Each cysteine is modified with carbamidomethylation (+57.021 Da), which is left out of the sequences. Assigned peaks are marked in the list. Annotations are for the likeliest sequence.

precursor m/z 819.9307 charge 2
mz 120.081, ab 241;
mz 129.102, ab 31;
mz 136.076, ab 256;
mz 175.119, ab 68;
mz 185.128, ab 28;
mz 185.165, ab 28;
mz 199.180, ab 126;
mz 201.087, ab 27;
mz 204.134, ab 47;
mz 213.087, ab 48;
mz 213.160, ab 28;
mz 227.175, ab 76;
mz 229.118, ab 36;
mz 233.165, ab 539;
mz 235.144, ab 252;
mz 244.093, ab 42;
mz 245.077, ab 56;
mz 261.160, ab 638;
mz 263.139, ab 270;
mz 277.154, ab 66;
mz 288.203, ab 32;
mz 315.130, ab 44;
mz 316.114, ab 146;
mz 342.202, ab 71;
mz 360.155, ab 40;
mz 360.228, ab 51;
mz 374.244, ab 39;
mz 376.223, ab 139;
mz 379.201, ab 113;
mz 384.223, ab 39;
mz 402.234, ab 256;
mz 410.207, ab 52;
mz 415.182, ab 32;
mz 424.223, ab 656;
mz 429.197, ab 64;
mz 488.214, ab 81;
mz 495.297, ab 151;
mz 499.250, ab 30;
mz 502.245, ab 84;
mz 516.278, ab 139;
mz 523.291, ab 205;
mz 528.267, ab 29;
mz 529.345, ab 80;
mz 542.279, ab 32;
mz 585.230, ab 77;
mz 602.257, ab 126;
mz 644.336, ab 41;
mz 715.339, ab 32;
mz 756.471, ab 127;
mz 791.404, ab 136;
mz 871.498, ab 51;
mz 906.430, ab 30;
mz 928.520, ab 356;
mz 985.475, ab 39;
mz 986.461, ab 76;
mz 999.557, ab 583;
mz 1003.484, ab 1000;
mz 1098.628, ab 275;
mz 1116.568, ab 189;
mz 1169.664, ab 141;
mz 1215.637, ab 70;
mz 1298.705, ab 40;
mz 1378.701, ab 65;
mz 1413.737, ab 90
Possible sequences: unknown
Precursor neutral mass: 1637.847 Da

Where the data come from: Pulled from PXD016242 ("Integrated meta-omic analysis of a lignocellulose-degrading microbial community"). Conditions of this sample: organism: SEM1b microbial consortium (Ruminiclostridium thermocellum, Coprothermobacter proteolyticus, Methanothermobacter thermautotrophicus and others); material: cells from culture; medium: spruce cellulose medium; time: 23 h. Digestion enzyme: trypsin. Instrument: Q Exactive (fragmentation by HCD).